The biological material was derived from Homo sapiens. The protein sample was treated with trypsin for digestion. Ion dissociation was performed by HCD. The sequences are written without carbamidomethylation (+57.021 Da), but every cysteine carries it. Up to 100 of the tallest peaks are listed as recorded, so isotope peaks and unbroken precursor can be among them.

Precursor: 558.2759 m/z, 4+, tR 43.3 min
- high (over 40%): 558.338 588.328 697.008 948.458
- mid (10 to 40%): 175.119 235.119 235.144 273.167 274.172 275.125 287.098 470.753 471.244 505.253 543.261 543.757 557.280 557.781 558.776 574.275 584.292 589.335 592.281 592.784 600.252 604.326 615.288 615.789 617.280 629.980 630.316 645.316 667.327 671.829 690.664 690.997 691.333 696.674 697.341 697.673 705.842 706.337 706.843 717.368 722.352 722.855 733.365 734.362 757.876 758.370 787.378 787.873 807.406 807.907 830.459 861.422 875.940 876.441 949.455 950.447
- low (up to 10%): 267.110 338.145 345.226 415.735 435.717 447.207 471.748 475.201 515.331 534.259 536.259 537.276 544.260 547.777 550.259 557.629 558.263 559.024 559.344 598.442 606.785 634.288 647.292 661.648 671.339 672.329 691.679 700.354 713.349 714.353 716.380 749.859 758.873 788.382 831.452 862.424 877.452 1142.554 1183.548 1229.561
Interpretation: [Carbamyl]-VAEHHVATLSGHSQEVCGLR [very high, 99%]
Matched intensity: 43% | Bond coverage: 16 of 19 | Organism: Homo sapiens
Fragment matches: 175.119 y1, 345.226 y3, 505.253 y4, 604.326 y5, 733.365 y6, 861.422 y7, 948.458 y8, 543.261 y9 2+, 1229.561 y11, 615.288 y11 2+, 671.829 y12 2+, 722.352 y13 2+, 757.876 y14 2+, 807.406 y15 2+, 875.940 y16 2+, 584.292 y16 3+, 629.980 y17 3+, 696.674 y19 3+, 617.280 b5, 787.378 b7, 534.259 y9-H2O 2+, 713.349 y13-H2O 2+, 435.717 b8-H2O 2+, 338.145 AEH internal, 615.789 y11 2+ isotope, 630.316 y17 3+ isotope, 672.329 y12 2+ isotope, 697.008 y19 3+ isotope, 697.341 y19 3+ 2nd isotope, 697.673 y19 3+ 3rd isotope, 722.855 y13 2+ isotope, 734.362 y6 isotope, 788.382 b7 isotope, 807.907 y15 2+ isotope, 862.424 y7 isotope, 876.441 y16 2+ isotope, 949.455 y8 isotope